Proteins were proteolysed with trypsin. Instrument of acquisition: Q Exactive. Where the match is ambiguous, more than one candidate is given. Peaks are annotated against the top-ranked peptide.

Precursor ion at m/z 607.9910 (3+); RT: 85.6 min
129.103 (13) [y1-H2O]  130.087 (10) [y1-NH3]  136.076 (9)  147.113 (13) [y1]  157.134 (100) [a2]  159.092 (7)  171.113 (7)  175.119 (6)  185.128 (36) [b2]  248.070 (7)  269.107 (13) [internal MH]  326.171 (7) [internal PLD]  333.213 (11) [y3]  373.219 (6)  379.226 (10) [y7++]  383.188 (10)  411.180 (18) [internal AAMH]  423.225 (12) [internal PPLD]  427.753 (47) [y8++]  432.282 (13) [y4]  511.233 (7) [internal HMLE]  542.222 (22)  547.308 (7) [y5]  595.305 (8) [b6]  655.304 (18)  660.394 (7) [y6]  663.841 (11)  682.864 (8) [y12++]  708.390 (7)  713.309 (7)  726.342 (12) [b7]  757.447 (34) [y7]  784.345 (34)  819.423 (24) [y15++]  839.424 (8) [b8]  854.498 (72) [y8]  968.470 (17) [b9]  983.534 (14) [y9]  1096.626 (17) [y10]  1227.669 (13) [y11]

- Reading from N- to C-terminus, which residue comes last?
  The residue is lysine (K).

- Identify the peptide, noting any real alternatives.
  1. AIAAMHMLEPPLDVSVK, probability 99%